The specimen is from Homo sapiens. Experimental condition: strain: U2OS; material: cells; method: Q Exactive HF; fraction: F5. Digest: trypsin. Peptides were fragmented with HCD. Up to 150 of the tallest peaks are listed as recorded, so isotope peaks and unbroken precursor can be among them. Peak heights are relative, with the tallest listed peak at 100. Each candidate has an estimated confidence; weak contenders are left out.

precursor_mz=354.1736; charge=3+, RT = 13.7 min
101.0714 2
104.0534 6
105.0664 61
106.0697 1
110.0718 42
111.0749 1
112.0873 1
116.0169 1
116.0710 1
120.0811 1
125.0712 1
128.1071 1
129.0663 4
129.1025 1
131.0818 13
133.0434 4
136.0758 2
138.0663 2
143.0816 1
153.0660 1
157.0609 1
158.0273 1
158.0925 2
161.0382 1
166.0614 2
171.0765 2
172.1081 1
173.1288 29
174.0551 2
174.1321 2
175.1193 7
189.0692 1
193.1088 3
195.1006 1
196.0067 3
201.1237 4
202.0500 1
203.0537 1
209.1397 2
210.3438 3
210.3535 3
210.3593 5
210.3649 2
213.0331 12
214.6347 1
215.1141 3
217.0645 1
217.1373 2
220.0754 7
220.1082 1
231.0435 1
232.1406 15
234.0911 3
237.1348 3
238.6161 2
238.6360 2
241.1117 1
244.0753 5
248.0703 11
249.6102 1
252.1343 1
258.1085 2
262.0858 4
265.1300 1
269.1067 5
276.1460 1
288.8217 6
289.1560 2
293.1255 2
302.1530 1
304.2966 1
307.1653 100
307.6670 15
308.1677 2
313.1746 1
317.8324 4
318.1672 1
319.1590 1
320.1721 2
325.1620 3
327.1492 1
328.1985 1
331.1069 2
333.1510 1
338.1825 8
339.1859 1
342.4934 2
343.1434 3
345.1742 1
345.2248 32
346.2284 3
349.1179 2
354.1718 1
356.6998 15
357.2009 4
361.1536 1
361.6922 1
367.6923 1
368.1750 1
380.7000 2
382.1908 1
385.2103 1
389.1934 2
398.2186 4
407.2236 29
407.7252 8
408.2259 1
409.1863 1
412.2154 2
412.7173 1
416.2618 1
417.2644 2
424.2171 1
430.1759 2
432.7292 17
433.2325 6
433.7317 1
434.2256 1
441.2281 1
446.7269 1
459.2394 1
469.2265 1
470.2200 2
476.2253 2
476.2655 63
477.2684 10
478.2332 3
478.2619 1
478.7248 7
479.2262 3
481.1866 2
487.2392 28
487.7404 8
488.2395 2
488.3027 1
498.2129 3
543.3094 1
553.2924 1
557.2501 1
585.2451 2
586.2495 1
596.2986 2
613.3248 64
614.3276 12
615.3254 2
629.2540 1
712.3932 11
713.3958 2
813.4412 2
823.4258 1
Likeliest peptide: SC(+57.02)TVHMLGR, probability 99%
Formula: C42H73N15O13S2
Monoisotopic mass: 1059.4954 Da
Mass error: +3.4 ppm
Bond coverage: 8 of 8
Order not shown by the fragments: none
Peak identities:
m/z 104.05: immonium M
m/z 110.07: immonium H
m/z 111.07: immonium H M+1
m/z 112.09: immonium R-NH3
m/z 133.04: immonium C(cam)
m/z 158.09: y1-NH3
m/z 173.13: int TV-CO
m/z 174.13: int TV-CO M+1
m/z 175.12: y1
m/z 201.12: int TV
m/z 209.14: int VH-CO
m/z 215.11: y2-NH3
m/z 220.08: a2
m/z 232.14: y2
m/z 234.09: int C(+57.02)T-CO
m/z 237.13: int VH
m/z 238.64: y4²⁺
m/z 241.11: int HM-CO
m/z 244.08: int C(+57.02)T-H2O
m/z 248.07: b2
m/z 262.09: int C(+57.02)T
m/z 269.11: int HM
m/z 293.13: b5²⁺
m/z 302.15: int MLG
m/z 307.17: y5²⁺
m/z 307.67: y5²⁺ M+1
m/z 308.17: y5²⁺ M+2
m/z 320.17: int TVH-H2O
m/z 325.16: y8³⁺
m/z 328.20: y3-NH3
m/z 331.11: b3-H2O
m/z 338.18: int TVH
m/z 339.19: int TVH M+1
m/z 343.14: int C(+57.02)TV-H2O
m/z 345.22: y3
m/z 346.23: y3 M+1
m/z 349.12: b3
m/z 354.17: p³⁺
m/z 356.70: y6²⁺
m/z 357.20: y6²⁺ M+1
m/z 361.15: int C(+57.02)TV
m/z 368.18: int VHM
m/z 382.19: int HML
m/z 398.22: y7-H2O²⁺
m/z 407.22: y7²⁺
m/z 407.73: y7²⁺ M+1
m/z 408.23: y7²⁺ M+2
m/z 430.18: b4-H2O
m/z 459.24: y4-NH3
m/z 469.23: int TVHM
m/z 476.27: y4
m/z 477.27: y4 M+1
m/z 478.23: y8-H2O²⁺
m/z 478.72: y8-NH3²⁺
m/z 479.23: y8-NH3²⁺ M+1
m/z 487.24: y8²⁺
m/z 487.74: y8²⁺ M+1
m/z 488.24: y8²⁺ M+2
m/z 498.21: int C(+57.02)TVH
m/z 557.25: a5
m/z 585.25: b5
m/z 586.25: b5 M+1
m/z 596.30: y5-NH3
m/z 613.32: y5
m/z 614.33: y5 M+1
m/z 615.33: y5 M+2
m/z 712.39: y6
m/z 713.40: y6 M+1
m/z 813.44: y7